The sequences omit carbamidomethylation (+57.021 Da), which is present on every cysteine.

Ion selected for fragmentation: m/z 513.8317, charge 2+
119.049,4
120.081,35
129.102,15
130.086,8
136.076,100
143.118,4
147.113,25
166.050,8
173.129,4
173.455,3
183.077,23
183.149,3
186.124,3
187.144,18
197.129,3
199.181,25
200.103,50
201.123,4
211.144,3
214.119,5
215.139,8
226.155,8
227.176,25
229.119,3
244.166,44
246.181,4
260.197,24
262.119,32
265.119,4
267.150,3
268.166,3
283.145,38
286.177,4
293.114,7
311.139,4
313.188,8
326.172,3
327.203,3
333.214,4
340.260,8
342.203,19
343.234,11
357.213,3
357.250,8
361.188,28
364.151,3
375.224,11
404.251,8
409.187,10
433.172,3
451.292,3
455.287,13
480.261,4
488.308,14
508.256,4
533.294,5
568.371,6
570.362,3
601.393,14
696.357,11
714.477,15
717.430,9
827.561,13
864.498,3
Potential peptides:
* AQIIILDLK: high
Chemical formula: C48H87N11O13 | Calculated mass: 1025.6485 Da | Observed mass: 1025.649 Da | Residues whose order the peaks leave open: A1-Q2
Fragment assignments: [(129.10, "y1-18"), (130.09, "y1-17"), (147.11, "y1"), (183.08, "b2-17"), (200.10, "b2"), (260.20, "y2"), (313.19, "b3"), (340.26, "internal III"), (342.20, "internal ILD"), (357.21, "y3-18"), (375.22, "y3"), (455.29, "internal IILD"), (488.31, "y4"), (601.39, "y5"), (714.48, "y6"), (827.56, "y7")]
Looks chimeric with: TLAASIDGIYEASVK (3+), giving b2 215.14, y2 246.18, b3 286.18, y3 333.21, y4 404.25, y5 533.29, y6 696.36

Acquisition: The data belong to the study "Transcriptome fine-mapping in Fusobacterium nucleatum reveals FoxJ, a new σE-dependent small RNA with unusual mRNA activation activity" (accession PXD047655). The sample derives from Fusobacterium nucleatum subsp. nucleatum ATCC 23726. Gel band excision with in-gel trypsin digestion, or reduction/alkylation, acetone precipitation, Lys-C/trypsin digestion of total protein; nanoLC-MS/MS on Orbitrap Fusion ETD with EASY-nLC 1000; MaxQuant label-free quantification. Sample details: strain: ATCC 23726; material: cells; genome: NZ_CP028109.1. Enzymatic digestion was performed using trypsin. Fragmentation by HCD; spectra measured on Orbitrap Fusion.